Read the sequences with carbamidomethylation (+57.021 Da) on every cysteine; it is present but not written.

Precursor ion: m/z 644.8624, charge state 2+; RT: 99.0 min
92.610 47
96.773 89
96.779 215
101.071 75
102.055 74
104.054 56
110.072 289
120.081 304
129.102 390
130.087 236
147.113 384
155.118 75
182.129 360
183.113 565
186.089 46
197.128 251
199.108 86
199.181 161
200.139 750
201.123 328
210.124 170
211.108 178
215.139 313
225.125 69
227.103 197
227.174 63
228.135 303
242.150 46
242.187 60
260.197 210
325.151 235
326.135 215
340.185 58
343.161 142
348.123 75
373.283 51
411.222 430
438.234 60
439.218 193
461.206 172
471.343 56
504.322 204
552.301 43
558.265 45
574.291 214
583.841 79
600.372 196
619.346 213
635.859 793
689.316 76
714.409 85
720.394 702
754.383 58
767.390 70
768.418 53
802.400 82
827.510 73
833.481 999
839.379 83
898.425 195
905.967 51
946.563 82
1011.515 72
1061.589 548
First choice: QVDIITDMLIK, 99%
Calculated monoisotopic mass: 1287.7108 Da
Mass error: -0.4 ppm
Matched intensity: 66%
Bond coverage: 9 of 10
Order taken from the database: Q1-V2
Ions assigned: 101.071 is a1, 104.054 is imm M, 129.102 is y1-H2O, 130.087 is y1-NH3, 147.113 is y1, 197.128 is int. IT-H2O, 199.181 is int. II-CO, 200.139 is a2, 210.124 is b2-H2O, 211.108 is b2-NH3, 215.139 is int. IT, 227.174 is int. II, 228.135 is b2, 242.187 is y2-H2O, 260.197 is y2, 325.151 is b3-H2O, 326.135 is b3-NH3, 343.161 is b3, 348.123 is int. TDM, 373.283 is y3, 438.234 is b4-H2O, 439.218 is b4-NH3, 461.206 is int. ITDM, 504.322 is y4, 552.301 is b5-NH3, 619.346 is y5, 635.859 is precursor-H2O++, 720.394 is y6, 767.390 is b7-H2O, 833.481 is y7, 898.425 is b8-H2O, 946.563 is y8, 1011.515 is b9-H2O, 1061.589 is y9

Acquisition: Species in the dataset: Escherichia coli and Bacillus subtilis subsp. subtilis 6051-HGW. Recorded for this sample: strain: ATCC 6051; material: cells; medium: Bacillus minimal medium with glucose; treatment: glucose-2-13C labeling; dose: 0% 13C2 glucose (natural abundance). Protease used: trypsin. Peptides were fragmented with HCD and the spectra were recorded on Q Exactive Plus.